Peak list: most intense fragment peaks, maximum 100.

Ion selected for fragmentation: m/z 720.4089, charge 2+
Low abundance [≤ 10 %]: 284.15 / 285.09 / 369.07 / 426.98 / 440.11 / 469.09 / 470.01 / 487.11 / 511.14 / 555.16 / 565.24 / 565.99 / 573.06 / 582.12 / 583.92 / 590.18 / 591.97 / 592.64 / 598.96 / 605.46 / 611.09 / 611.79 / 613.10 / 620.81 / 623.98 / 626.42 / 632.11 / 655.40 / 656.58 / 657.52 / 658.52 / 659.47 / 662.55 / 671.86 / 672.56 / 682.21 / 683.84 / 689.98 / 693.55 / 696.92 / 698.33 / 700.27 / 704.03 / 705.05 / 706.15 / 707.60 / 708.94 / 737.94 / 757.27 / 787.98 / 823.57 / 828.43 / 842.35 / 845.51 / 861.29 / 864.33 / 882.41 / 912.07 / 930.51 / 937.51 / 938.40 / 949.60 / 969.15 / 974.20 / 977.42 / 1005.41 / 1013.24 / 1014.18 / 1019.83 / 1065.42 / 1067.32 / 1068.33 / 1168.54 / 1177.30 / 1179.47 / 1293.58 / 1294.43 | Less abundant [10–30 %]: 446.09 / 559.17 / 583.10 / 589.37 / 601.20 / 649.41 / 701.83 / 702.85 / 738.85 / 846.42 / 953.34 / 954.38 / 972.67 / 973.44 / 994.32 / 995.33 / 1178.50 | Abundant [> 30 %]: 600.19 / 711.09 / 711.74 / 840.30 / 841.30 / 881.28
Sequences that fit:
1. AAETNLPALIAEVK: 0.99
Chemical formula: C64H110N16O21
Explained intensity: 48%
Bonds covered: 8 of 13
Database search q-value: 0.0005
From protein: indole-3-glycerol-phosphate synthase (KP509_04G019000, A0A8T2UYH4)
Species: Ceratopteris richardii
Residues the ladder does not order: T4-N5, P7-L9, E12-V13
Fragment ions:
| m/z | ion |
|---|---|
| 446.09 | y4 |
| 469.09 | b5-H2O |
| 470.01 | b5-NH3 |
| 487.11 | b5 |
| 559.17 | y5 |
| 582.12 | b6-H2O |
| 583.10 | b6-NH3 |
| 583.92 | b6-NH3 isotope |
| 600.19 | b6 |
| 601.20 | b6 isotope |
| 649.41 | y12^2 |
| 711.09 | p-H2O^2 |
| 840.30 | y8 |
| 841.30 | y8 isotope |
| 864.33 | b9-NH3 |
| 881.28 | b9 |
| 882.41 | b9 isotope |
| 953.34 | y9 |
| 954.38 | y9 isotope |
| 977.42 | b10-NH3 |
| 994.32 | b10 |
| 995.33 | b10 isotope |
| 1065.42 | b11 |
| 1168.54 | y11 |
| 1293.58 | b13 |

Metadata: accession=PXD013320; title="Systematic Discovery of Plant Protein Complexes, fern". The sample derives from Ceratopteris richardii. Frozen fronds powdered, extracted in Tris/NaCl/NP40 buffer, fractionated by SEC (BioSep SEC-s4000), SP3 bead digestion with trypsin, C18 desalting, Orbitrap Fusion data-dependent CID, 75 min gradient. Conditions of this sample: run type: fraction series; material: frond extract; extract: native extract, size exclusion chromatography. Proteins were proteolysed with trypsin. Data acquired on Orbitrap Fusion. MS2 resolution: low (0.5 m/z tolerance).